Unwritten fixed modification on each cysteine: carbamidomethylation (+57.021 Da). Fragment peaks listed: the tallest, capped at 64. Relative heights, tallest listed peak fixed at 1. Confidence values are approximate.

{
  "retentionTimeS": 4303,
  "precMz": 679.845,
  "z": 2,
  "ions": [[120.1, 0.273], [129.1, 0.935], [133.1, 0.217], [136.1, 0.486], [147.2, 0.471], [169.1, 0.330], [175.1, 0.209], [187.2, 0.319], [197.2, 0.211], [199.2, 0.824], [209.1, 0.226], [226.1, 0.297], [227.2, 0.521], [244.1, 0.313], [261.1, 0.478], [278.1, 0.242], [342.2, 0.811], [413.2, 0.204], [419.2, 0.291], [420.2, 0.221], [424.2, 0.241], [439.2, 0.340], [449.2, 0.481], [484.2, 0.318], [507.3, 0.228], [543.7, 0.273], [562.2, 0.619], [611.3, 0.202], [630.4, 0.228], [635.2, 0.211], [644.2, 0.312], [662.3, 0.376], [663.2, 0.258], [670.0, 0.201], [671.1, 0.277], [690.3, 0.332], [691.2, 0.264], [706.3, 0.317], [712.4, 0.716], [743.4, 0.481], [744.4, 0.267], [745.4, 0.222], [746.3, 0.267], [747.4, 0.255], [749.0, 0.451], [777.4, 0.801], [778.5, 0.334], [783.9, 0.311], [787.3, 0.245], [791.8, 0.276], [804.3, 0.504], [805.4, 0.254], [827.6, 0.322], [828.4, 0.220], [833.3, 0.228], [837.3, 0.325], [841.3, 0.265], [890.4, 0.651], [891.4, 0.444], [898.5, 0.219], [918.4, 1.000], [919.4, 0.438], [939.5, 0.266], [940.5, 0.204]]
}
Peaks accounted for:
mz,ion
175.1,y1
449.2,y3
562.2,y4
690.3,y5
804.3,y6
918.4,y7
227.2,b2
342.2,b3
787.3,y6-NH3
209.1,b2-H2O
199.2,a2
413.2,a4
671.1,prec-H2O 2+
805.4,y6 M+1
919.4,y7 M+1
Peptide call: LLDVNNQLNCR
How sure: confident, 99%
Mods: only the fixed ones
Monoisotopic mass: 1357.6772 Da
Explained intensity: 30%
Backbone bonds with an ion: 8 of 10
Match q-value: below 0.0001
Protein: Bromodomain testis-specific protein (Brdt, Q91Y44)
Position in protein: 602-612

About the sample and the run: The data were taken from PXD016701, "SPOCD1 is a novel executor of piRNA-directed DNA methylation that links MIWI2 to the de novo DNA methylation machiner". The sample comes from Mus musculus. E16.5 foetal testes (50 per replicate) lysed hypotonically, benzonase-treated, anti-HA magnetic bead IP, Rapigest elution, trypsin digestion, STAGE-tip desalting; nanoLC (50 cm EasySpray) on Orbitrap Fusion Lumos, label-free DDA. Experimental condition: material: foetal testis; time: embryonic day 16.5; genotype: Spocd1 HA-tagged (Spocd1HA/+); treatment: benzonase; extract: anti-HA immunoprecipitation. Protease: trypsin. The spectra come from Orbitrap Fusion Lumos, and fragmentation was by HCD. Fragment tolerance: 0.5 m/z.